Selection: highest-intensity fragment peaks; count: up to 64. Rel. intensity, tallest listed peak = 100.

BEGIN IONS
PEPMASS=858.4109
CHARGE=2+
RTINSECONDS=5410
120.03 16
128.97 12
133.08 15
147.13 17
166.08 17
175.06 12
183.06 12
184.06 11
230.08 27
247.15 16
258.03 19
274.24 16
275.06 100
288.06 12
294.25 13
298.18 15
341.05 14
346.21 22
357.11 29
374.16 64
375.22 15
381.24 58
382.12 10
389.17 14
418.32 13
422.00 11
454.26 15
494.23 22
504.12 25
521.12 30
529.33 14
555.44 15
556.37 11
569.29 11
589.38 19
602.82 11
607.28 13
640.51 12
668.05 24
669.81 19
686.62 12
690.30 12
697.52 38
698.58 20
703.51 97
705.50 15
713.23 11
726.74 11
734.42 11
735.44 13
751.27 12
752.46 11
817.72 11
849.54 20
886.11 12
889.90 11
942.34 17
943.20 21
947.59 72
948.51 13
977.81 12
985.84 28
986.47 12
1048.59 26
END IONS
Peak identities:
147.13  y1 +K
294.25  y2 +F
381.24  y3 +S
494.23  y4 +I
607.28  y5 +L
735.44  y6 +Q
947.59  y8 +PD
1048.59  y9 +T
275.06  b2 +C[Carbamidomethyl]N
374.16  b3 +V
521.12  b4 +M[Oxidation]
258.03  b2-NH3
357.11  b3-NH3
504.12  b4-NH3
751.27  b6-H2O
133.08  a1
247.15  a2
346.21  a3
589.38  y5-H2O or y10-H2O^2+
849.54  prec-H2O^2+
120.03  imm F
375.22  b3 13C
382.12  y3 13C
948.51  y8 13C
Proposed sequence: C[Carbamidomethyl]NVM[Oxidation]FTPDQLISFK
Reliability: 99%
Formula: C76H118N18O23S2 | Intensity explained: 49% | Cleavages seen: 11 of 13 | Measured neutral mass: 1714.807 Da | Residues the ladder does not order: C1-N2, P7-D8

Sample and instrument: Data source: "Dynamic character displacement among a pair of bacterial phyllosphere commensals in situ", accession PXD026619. Species listed for the study: Rhizobium sp. Leaf68 and Sphingomonas sp. Leaf257. Proteolysis was carried out with trypsin. MS2 spectra: HCD, acquired on Orbitrap Fusion. Expect fragment mass errors of up to 0.5 m/z.